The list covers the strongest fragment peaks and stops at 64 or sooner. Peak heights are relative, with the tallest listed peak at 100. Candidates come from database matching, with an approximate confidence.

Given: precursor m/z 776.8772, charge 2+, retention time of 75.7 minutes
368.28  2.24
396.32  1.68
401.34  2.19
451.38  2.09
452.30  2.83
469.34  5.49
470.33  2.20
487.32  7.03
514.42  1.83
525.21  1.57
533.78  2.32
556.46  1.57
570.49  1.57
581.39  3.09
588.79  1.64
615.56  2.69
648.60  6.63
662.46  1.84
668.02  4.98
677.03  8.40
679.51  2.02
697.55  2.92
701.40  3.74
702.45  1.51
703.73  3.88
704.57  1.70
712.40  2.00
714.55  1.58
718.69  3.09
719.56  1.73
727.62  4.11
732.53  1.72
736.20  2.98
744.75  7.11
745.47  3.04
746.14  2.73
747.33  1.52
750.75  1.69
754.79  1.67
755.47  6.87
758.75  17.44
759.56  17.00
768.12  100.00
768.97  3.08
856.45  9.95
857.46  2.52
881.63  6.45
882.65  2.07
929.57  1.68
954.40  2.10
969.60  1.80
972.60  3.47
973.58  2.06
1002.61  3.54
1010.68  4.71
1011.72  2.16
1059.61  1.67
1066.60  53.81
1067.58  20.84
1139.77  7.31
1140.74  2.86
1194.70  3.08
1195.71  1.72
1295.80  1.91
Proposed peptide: VTGTQPITC(pam)TWM(ox)K (prob. 0.80); VTGTQPITC(pam)TW(ox)MK (prob. 0.10)
The peaks do not settle the modification site.
Source protein: Myosin light chain kinase, smooth muscle (MYLK, Q15746)
Residues: 1261-1273
Species: Homo sapiens
Labelled peaks under the best match: 581.39 = y4 | 755.47 = y5 | 856.45 = y6 | 1066.60 = y8 | 1194.70 = y9 | 648.60 = y10++ | 677.03 = y11++ | 727.62 = y12++ | 487.32 = b5 | 697.55 = b7 | 972.60 = b9 | 469.34 = b5-H2O | 679.51 = b7-H2O | 768.12 = precursor-H2O++ | 857.46 = y6 isotope | 973.58 = b9 isotope | 1067.58 = y8 isotope | 1195.71 = y9 isotope

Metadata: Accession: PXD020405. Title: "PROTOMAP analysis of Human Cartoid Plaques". The sample was obtained from Homo sapiens. Proteolysis: trypsin. Fragmentation | CID. The fragment scans are low resolution (about ±0.5 m/z).